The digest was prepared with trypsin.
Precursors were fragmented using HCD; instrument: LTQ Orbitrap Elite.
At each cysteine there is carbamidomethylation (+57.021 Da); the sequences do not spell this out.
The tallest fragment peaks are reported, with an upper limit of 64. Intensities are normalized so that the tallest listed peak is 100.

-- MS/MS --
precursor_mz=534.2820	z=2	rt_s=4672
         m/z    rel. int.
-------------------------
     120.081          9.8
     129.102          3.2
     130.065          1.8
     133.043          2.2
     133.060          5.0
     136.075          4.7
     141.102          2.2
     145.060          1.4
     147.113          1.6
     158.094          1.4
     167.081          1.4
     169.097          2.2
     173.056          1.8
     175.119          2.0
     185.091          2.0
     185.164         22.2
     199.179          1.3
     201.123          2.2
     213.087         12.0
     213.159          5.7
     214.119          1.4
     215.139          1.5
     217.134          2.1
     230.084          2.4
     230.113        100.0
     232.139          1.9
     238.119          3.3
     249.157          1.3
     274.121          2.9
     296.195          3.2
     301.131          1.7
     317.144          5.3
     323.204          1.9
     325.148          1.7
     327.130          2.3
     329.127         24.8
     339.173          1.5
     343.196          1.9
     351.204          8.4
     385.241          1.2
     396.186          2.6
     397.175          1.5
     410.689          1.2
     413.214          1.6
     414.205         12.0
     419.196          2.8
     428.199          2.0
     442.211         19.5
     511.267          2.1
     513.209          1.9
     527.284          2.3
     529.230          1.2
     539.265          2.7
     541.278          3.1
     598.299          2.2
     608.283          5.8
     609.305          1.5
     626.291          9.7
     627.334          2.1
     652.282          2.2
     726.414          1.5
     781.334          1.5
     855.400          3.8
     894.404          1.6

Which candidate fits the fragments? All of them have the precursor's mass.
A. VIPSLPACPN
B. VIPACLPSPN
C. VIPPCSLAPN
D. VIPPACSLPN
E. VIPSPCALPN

Answer: B, VIPACLPSPN. Matched b and y ions: 4 for A, 7 for B, 4 for C, 5 for D and 5 for E.

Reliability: 0.99
Peak assignments:
133.043,immonium C(cam)
133.060,y1
141.102,int. PA-CO
167.081,int. PS-H2O
169.097,int. PA
185.091,int. PS
185.164,a2
213.087,y2-NH3
213.159,b2
230.113,y2
274.121,int. CL
317.144,y3
329.127,int. PAC
396.186,y4-H2O
397.175,y4-NH3
442.211,int. IPAC
527.284,y5
539.265,int. PACLP
541.278,b5
626.291,int. PACLPS
855.400,y8